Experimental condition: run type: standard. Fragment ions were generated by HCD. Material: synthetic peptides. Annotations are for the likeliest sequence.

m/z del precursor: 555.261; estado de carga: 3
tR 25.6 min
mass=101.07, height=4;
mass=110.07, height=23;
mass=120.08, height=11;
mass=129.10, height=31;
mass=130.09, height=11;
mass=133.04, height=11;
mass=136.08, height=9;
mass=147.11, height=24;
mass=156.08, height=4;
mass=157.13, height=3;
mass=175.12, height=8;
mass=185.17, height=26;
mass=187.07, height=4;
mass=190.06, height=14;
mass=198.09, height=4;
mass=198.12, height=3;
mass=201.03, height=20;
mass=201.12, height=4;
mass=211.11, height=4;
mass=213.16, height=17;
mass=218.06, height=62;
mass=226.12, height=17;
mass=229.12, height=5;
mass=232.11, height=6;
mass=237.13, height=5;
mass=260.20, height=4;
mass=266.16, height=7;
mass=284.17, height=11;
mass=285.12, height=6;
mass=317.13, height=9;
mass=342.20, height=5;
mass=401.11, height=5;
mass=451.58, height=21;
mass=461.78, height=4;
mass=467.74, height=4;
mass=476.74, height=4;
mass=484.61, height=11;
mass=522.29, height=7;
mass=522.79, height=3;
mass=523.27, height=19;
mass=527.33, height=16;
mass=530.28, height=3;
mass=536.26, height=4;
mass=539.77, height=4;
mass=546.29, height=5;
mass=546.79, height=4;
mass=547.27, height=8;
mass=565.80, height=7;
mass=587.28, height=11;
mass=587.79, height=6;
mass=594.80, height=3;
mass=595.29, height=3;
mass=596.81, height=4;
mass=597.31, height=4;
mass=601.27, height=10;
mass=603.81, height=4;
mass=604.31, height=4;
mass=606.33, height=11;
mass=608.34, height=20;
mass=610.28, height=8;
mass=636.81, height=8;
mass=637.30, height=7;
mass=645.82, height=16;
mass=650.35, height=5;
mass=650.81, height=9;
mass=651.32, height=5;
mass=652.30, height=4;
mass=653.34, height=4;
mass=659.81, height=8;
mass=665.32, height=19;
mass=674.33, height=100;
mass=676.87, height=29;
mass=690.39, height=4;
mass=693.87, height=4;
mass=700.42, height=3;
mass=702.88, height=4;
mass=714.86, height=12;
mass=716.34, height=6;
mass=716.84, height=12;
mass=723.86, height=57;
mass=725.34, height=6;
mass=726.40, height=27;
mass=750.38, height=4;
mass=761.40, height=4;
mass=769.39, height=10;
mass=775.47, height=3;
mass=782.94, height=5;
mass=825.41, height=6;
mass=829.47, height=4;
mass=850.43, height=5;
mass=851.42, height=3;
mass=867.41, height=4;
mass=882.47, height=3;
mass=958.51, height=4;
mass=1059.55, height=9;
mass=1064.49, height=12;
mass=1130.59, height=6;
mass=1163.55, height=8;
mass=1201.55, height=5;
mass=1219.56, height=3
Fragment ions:
m/z 147.11: y1+ +K
m/z 284.17: y2+ +H
m/z 700.42: y5+ +RLF
m/z 829.47: y6+ +E
m/z 958.51: y7+ +E
m/z 1059.55: y8+ +T
m/z 530.28: y8++
m/z 1130.59: y9+ +A
m/z 565.80: y9++
m/z 645.82: y10++ +C[Carbamidomethyl]
m/z 674.33: y11++ +G
m/z 723.86: y12++ +V
m/z 218.06: b2+ +GC[Carbamidomethyl]
m/z 317.13: b3+ +V
m/z 129.10: y1-H2O+
m/z 130.09: y1-NH3+
m/z 266.16: y2-H2O+
m/z 342.20: y5-NH3++
m/z 636.81: y10-H2O++
m/z 637.30: y10-NH3++
m/z 665.32: y11-H2O++
m/z 714.86: y12-H2O++
m/z 190.06: a2+
m/z 110.07: imm H
m/z 120.08: imm F
m/z 133.04: imm C(cam)
Match: GC[Carbamidomethyl]VGC[Carbamidomethyl]ATEERLFHK - 99%
Modified residues: carbamidomethylation on C2 and carbamidomethylation on C5
Theoretical neutral mass: 1662.7606 Da
Matched intensity: 46%
Order not shown by the fragments: G1-C2, R10-F12